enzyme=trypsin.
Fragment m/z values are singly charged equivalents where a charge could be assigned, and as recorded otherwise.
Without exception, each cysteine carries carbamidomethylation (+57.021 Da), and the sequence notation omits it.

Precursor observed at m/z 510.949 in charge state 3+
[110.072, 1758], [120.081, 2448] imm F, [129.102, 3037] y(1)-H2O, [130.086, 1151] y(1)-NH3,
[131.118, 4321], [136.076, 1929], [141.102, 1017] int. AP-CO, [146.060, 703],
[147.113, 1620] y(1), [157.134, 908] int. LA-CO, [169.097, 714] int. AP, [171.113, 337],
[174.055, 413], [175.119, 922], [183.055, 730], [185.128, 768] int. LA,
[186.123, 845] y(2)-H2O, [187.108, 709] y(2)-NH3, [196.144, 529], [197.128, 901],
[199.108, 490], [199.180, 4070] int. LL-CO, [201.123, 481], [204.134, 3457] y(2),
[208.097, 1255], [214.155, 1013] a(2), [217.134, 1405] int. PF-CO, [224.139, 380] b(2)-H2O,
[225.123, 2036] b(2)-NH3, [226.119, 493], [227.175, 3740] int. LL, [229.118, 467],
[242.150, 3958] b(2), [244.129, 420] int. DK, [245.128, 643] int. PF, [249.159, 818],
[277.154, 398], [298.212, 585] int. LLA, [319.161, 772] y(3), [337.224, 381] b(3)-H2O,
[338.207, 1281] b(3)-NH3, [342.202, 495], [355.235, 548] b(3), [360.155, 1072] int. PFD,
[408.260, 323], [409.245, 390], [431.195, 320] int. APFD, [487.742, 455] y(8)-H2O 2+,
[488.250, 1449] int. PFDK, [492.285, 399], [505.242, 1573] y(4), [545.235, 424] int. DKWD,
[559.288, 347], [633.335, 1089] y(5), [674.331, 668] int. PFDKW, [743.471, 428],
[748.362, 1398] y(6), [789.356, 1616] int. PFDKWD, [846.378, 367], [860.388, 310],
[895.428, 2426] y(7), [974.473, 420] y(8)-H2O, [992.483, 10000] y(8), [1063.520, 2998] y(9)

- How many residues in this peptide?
  Its length is 13 residues.

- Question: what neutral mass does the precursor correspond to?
  1529.825 Da, from (m/z − 1.00728) × 3.

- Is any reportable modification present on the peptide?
  None.

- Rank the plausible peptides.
  LQLLAPFDKWDGK (99%)